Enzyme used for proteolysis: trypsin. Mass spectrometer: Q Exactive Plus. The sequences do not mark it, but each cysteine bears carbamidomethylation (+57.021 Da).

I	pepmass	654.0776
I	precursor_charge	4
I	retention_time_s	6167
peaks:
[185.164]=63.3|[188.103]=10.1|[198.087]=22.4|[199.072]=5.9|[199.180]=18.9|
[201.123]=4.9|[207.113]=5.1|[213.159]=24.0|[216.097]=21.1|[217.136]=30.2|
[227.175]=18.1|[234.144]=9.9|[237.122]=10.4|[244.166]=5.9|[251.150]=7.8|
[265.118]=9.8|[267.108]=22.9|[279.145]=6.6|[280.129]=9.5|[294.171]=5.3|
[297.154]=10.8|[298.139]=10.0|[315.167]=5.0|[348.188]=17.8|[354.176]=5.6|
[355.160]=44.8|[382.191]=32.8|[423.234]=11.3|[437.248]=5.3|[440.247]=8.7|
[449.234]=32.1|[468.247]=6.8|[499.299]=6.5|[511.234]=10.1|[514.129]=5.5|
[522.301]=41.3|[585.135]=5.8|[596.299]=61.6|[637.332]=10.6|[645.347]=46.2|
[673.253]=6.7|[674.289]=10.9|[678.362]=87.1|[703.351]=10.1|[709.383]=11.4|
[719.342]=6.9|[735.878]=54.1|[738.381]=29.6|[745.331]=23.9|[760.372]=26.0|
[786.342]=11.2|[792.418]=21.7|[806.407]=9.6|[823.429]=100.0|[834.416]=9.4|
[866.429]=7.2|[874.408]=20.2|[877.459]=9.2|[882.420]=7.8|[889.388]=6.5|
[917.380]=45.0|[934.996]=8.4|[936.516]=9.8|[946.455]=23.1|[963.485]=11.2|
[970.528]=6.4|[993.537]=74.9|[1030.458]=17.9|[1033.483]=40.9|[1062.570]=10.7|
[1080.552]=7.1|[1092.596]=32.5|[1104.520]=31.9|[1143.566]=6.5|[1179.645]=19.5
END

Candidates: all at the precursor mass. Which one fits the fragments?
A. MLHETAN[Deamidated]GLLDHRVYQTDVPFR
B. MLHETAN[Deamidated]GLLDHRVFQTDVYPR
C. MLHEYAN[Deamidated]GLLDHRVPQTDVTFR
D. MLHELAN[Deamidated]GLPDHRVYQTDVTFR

Choice C (MLHEYAN[Deamidated]GLLDHRVPQTDVTFR). b and y ions that find a matching peak: 4 for A, 4 for B, 19 for C and 8 for D.

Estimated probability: 98%
Annotation:
a2	217.136
b3	382.191
y3	423.234
b4	511.234
y4	522.301
y5	637.332
b5	674.289
y11^2	678.362
y12^2	735.878
y6	738.381
b6	745.331
y13^2	792.418
y7	866.429
y15^2	877.459
a8	889.388
b8	917.380
y16^2	934.996
y8-NH3	946.455
y8	963.485
b9	1030.458
y9	1062.570
b10	1143.566